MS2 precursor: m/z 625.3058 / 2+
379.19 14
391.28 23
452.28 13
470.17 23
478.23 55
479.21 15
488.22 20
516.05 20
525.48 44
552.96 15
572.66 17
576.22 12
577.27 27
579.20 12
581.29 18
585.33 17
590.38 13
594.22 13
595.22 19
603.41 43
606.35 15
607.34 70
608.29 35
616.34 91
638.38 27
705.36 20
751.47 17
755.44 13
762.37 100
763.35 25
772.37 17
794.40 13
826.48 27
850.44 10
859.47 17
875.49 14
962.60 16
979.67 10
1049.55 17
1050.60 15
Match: AESSLGQVSSER
Probability: 99%
Monoisotopic mass: 1248.5946 Da
Mass error: +1.9 ppm
Explained intensity: 53%
Bond coverage: 8 of 11
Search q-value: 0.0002
Source protein: Flagellar hook-length control protein-like C-terminal domain-containing protein (MXAN_2444, Q1D9K9)
Species: Myxococcus xanthus
Measured neutral mass: 1248.597 Da
Order not fixed by the main ion series: A1-E2, S10-R12
Explained peaks:
y3	391.28
y4	478.23
y5	577.27
y6	705.36
y7	762.37
y8	875.49
y9	962.60
y10	1049.55
y10(2+)	525.48
b5	488.22
b8	772.37
b9	859.47
b5-H2O	470.17
b8-NH3	755.44
prec-H2O(2+)	616.34
y4 isotope	479.21
y7 isotope	763.35

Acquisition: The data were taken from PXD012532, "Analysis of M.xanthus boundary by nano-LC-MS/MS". Species of origin: Myxococcus xanthus DK 1622. The digest was prepared with trypsin. Measured on LTQ Orbitrap Velos (CID). MS2 resolution: low (0.5 m/z tolerance).